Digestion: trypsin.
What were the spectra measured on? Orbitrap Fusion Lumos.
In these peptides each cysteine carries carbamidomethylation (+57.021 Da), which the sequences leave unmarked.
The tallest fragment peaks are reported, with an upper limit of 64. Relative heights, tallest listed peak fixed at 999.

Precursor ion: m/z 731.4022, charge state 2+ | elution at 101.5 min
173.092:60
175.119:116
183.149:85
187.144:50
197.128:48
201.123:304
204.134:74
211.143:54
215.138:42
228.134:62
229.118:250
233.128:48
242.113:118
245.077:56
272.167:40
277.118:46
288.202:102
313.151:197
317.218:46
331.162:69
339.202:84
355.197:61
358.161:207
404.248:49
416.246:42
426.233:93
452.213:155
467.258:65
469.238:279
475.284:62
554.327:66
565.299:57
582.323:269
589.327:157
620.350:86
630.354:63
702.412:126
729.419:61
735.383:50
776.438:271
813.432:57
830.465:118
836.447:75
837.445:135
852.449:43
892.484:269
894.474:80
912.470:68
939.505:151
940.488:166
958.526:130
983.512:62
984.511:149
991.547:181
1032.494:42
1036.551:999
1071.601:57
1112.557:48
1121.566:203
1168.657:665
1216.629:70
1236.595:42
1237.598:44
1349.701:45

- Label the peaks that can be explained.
  - y1, 175.119
- y2, 288.202
- y5, 630.354
- y6, 729.419
- y7, 892.484
- y8, 991.547
- b2, 229.118
- b3, 358.161
- a2, 201.123

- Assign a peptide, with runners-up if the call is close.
  IDEIVYVINDLR (very high)
Probably co-isolated: DSFEFGEFVGSIK, 2+, precursor 731.35. Ions: y4 404.248, y8 836.447, y9 983.512, y10 1112.557